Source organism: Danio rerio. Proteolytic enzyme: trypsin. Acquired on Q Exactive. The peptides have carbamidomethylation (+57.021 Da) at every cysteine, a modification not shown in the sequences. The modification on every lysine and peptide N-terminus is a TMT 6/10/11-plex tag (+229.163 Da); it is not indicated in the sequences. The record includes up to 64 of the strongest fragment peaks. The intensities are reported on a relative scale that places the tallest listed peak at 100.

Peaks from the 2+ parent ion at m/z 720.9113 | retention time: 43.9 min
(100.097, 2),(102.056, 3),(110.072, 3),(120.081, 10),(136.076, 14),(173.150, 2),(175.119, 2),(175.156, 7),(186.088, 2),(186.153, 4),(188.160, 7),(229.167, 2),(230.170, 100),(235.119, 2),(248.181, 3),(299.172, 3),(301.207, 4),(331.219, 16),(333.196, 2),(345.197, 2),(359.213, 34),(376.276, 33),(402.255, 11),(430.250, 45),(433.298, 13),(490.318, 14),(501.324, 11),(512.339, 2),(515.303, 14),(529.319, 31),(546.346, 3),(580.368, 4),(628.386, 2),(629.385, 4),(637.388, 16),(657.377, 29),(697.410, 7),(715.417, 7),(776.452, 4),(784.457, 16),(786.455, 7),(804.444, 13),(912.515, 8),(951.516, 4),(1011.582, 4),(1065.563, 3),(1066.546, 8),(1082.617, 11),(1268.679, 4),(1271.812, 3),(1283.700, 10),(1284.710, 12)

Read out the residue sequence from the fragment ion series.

The 2+ precursor at m/z 720.9113 corresponds to a neutral mass of 1439.808 Da.

Reading the y ions from the C-terminus, with water plus a proton (19.018) as the start:
y1 376.276: +357.258 = K(+229.16)
y2 490.318: +114.042 = N
y3 637.388: +147.070 = F
y4 784.457: +147.069 = F
y5 912.515: +128.058 = Q
y6 1011.582: +99.067 = V
y7 1082.617: +71.035 = A
Between the last y ion and the whole peptide (MH+): 358.20 = E with the terminal +229.16

b ions in order from the N-terminus, measured from a proton (1.007):
b1 359.213: +358.206 = E with the terminal +229.16
b2 430.250: +71.037 = A
b3 529.319: +99.069 = V
b4 657.377: +128.058 = Q
b5 804.444: +147.067 = F
b6 951.516: +147.072 = F
b7 1065.563: +114.047 = N
Delta (MH+ - H2O - last b): 357.24 = K(+229.16)

It matches EAVQFFNK, which is 1439.818 Da by calculation.

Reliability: 99%
Assignments:
m/z 102.056: Imm-E
m/z 120.081: Imm-F
m/z 230.170: cleaved tag
m/z 299.172: internal AVQ
m/z 331.219: a1
m/z 359.213: b1
m/z 376.276: y1
m/z 402.255: a2
m/z 430.250: b2
m/z 490.318: y2
m/z 501.324: a3
m/z 529.319: b3
m/z 629.385: a4
m/z 637.388: y3
m/z 657.377: b4
m/z 776.452: a5
m/z 784.457: y4
m/z 804.444: b5
m/z 912.515: y5
m/z 951.516: b6
m/z 1011.582: y6
m/z 1065.563: b7
m/z 1082.617: y7